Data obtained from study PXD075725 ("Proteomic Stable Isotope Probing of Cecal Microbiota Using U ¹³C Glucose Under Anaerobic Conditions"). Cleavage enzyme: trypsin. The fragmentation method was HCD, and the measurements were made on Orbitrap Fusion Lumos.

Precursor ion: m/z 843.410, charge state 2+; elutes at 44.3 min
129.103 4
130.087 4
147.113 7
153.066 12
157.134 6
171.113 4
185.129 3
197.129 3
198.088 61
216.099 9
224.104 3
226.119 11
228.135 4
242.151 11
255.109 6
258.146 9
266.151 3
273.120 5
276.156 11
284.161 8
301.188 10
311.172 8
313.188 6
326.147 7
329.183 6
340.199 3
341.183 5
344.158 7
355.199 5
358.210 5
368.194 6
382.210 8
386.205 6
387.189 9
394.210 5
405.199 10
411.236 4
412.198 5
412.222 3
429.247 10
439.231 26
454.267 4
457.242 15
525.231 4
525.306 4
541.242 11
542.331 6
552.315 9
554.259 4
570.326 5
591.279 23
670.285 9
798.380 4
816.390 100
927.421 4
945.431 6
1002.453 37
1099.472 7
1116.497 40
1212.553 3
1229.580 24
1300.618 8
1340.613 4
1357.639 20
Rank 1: GSALGALNGEPQWEEK
Estimated probability: 99%
Other contenders: none close
Modified residues: none
Theoretical neutral mass: 1684.8057 Da
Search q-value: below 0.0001
Peak assignments: 147.113 y1+ | 276.156 y2+ | 405.199 y3+ | 591.279 y4+ | 816.390 y6+ | 945.431 y7+ | 1002.453 y8+ | 1116.497 y9+ | 1229.580 y10+ | 1300.618 y11+ | 1357.639 y12+ | 216.099 b3+ | 329.183 b4+ | 386.205 b5+ | 457.242 b6+ | 570.326 b7+ | 129.103 y1-H2O+ | 130.087 y1-NH3+ | 258.146 y2-H2O+ | 387.189 y3-H2O+ | 798.380 y6-H2O+ | 927.421 y7-H2O+ | 1099.472 y9-NH3+ | 1212.553 y10-NH3+ | 1340.613 y12-NH3+ | 198.088 b3-H2O+ | 311.172 b4-H2O+ | 368.194 b5-H2O+ | 439.231 b6-H2O+ | 552.315 b7-H2O+ | 301.188 a4+ | 358.210 a5+ | 429.247 a6+ | 542.331 a7+ | 157.134 internal-AL-CO | 171.113 internal-LG | 185.129 internal-AL | 226.119 internal-PQ | 228.135 internal-LN | 242.151 internal-ALG | 313.188 internal-ALGA | 412.198 internal-PQW | 541.242 internal-EPQW | 670.285 internal-PQWEE